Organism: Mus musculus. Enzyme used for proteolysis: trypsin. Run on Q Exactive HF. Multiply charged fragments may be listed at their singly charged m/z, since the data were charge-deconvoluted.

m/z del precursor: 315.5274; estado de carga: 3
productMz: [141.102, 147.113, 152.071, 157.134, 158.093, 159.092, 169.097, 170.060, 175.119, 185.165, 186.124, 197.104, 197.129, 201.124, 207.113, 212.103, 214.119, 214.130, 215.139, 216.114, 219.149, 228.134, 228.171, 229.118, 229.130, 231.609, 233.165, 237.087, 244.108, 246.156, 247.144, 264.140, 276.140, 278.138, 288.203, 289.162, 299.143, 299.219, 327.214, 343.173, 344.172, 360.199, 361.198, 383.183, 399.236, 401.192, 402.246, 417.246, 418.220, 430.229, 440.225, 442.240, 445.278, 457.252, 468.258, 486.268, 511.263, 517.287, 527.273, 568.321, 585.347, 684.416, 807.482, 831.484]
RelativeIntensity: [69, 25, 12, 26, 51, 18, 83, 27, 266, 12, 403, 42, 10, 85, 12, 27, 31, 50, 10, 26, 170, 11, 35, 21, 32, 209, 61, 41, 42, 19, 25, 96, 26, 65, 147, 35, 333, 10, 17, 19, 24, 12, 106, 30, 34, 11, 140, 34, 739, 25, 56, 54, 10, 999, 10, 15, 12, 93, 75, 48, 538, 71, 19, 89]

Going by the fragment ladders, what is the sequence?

Charge 3+ and m/z 315.5274 put the neutral mass of the precursor at 943.560 Da.

In the y series, reading runs from the C-terminus and begins at water plus a proton (19.018):
y1 175.119: +156.101 = R
y2 246.156: +71.037 = A
y3 360.199: +114.043 = N
y4 457.252: +97.053 = P
y5 585.347: +128.095 = K
y6 684.416: +99.069 = V
y7 831.484: +147.068 = F
Interval from the last y ion to the full peptide (MH+): 113.08 = L/I

Answer: the peptide is IFVKPNAR, with calculated mass 943.560 Da. These steps cannot tell L from I.

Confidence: confident, 99%
Fragment ions: y1 (175.12); y2 (246.16); y3 (360.20); y4 (457.25); y4²⁺ (229.13); y5 (585.35); y6 (684.42); y7 (831.48); y1-NH3 (158.09); y3-NH3 (343.17); y4-NH3 (440.23); y5-NH3 (568.32); a2 (233.17)